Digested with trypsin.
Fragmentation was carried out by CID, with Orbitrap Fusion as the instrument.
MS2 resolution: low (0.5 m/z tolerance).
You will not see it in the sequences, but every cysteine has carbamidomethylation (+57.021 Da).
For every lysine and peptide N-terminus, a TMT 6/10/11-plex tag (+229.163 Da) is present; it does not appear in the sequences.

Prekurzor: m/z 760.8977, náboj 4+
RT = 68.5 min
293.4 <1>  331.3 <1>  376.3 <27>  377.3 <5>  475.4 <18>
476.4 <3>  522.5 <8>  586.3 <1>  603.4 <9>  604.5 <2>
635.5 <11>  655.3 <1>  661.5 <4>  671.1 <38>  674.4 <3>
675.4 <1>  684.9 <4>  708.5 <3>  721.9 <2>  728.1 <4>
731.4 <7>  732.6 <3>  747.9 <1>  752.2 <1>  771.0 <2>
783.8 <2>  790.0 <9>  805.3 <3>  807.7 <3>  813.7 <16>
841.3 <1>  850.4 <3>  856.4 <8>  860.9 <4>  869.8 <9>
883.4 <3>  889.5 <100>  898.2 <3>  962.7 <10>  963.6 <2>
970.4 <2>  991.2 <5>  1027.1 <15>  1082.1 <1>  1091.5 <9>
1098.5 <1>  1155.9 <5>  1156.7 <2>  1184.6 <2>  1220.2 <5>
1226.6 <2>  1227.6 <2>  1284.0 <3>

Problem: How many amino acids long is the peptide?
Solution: 23 residues.

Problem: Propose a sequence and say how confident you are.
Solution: TPEKEPEAPGNEGEGAEEGAQVK
Reliability: very strong, 99%

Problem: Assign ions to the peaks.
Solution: 376.3 = y1 | 475.4 = y2 | 603.4 = y3 | 674.4 = y4 | 731.4 = y5 | 331.3 = b1 | 522.5 = b5 2+ | 635.5 = b7 2+ | 671.1 = b8 2+ | 805.3 = b11 2+ | 869.8 = b12 2+ | 962.7 = b14 2+ | 1091.5 = b17 2+ | 377.3 = y1 iso1 | 476.4 = y2 iso1 | 604.5 = y3 iso1 | 675.4 = y4 iso1 | 732.6 = y5 iso1

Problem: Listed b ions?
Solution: b1, b5, b7, b8, b11, b12, b14 and b17.

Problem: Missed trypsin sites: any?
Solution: No cut occurred after K4, so the count is 1.

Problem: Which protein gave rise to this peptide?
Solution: Uncharacterized protein (PAPYR_2668, A0ABQ8UU16), residues 21 to 43.